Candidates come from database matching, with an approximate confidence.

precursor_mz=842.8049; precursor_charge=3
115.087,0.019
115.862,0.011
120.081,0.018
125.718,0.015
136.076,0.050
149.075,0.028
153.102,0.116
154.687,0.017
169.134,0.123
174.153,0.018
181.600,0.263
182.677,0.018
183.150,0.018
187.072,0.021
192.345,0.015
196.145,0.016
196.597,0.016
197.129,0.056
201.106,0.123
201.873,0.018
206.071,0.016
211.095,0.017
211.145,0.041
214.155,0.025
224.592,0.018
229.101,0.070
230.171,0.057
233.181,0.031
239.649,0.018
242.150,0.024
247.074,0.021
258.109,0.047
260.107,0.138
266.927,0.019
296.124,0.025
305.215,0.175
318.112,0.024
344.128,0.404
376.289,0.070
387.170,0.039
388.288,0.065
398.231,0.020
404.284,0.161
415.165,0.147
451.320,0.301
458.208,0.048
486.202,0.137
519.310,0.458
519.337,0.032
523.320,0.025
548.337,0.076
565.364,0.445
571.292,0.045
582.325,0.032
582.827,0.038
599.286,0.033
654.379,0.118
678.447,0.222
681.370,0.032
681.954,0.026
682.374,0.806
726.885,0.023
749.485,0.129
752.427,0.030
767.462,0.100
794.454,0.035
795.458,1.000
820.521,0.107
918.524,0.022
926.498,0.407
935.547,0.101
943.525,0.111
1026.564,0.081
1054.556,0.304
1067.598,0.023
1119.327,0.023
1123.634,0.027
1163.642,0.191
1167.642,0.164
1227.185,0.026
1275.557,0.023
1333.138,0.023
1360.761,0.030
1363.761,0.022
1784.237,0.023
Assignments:
795.458: b(4)
682.374: b(3)
519.310: b(2)
565.364: y(2)
926.498: b(5)
344.128: PMD internal
1054.556: b(6)
451.320: y(1)
678.447: y(3)
1163.642: y(8)
305.215: tag ion
1167.642: b(7)
404.284: b(1)
415.165: PMDA internal
260.107: MQ internal
486.202: PMDAA internal
749.485: y(4)
169.134: PV-CO internal
201.106: PM-CO internal
654.379: a(3)
820.521: y(5)
935.547: y(6)
767.462: a(4)
1026.564: a(6)
548.337: y(2)-NH3
376.289: a(1)
229.101: PM internal
197.129: PV internal
136.076: imm(Y)
258.109: DAA internal
211.145: LP internal
582.827: y(8)²⁺ M+1
599.286: PMDAAL internal
582.325: y(8)²⁺
214.155: QL-CO internal
318.112: MDA internal
242.150: QL internal
918.524: y(6)-NH3
1363.761: b(9)
247.074: MD internal
187.072: DA internal
183.150: LP-CO internal
Best hit: (+304.21)-VDYIMQLPVPMDAALNK(+304.21), high
Modifications: a TMTpro tag on the N-terminus and a TMTpro tag on K17
Calculated mass: 2525.3883 Da
Precursor error: +1.8 ppm
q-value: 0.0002
From protein: Ubiquitin carboxyl-terminal hydrolase 5 (Usp5, P56399)
Protein positions: 483-499
Species: Mus musculus

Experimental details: Material from Mus musculus was analysed. Sample details: multiplex: pooled TMTpro-16plex channels of mixed experimental conditions. Proteolysis was carried out with trypsin. Tandem mass spectra were obtained on Orbitrap Eclipse by means of HCD fragmentation.